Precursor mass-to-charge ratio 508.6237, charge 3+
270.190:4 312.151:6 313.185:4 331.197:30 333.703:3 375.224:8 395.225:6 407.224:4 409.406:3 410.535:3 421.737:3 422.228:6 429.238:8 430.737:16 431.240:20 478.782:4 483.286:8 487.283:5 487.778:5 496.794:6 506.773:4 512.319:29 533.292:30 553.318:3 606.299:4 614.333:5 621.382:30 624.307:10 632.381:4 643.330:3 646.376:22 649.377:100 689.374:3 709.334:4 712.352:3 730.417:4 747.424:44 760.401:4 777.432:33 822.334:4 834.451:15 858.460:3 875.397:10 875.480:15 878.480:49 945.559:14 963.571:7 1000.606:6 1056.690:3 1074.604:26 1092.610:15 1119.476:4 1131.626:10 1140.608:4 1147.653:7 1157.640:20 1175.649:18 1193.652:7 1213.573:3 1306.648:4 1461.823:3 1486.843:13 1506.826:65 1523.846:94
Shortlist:
- LRIEHQTITTPSK | 99%
Mods: none
Molecular formula: C66H114N20O21
Calculated monoisotopic mass: 1522.8467 Da
Precursor error: +1.7 ppm
Protein: Replication factor C subunit 3 (Rfc3, Q8R323)
Organism: Mus musculus
Explained peaks:
y3: 331.20
y5: 533.29
y6: 646.38
y7: 747.42
y8: 875.48
y9^2+: 506.77
b2: 270.19
b4: 512.32
b5: 649.38
b6: 777.43
b7: 878.48
b9: 1092.61
b10: 1193.65
b12^2+: 689.37
y3-18: 313.19
y8-17: 858.46
y8-18^2+: 429.24
b6-17: 760.40
b7-18^2+: 430.74
b8-18^2+: 487.28
b8-17^2+: 487.78
b9-18: 1074.60
b10-18: 1175.65
a5: 621.38
prec: 1523.85

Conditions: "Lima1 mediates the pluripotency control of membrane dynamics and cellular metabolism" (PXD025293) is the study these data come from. Sample organism: Mus musculus. Experimental condition: treatment: proximity-dependent biotinylation of Lima1 interactors; extract: anti-biotin antibody enrichment of biotinylated peptides. Proteolysis was carried out with trypsin. Measured on timsTOF Pro. Fragment m/z values are singly charged equivalents where a charge could be assigned, and as recorded otherwise.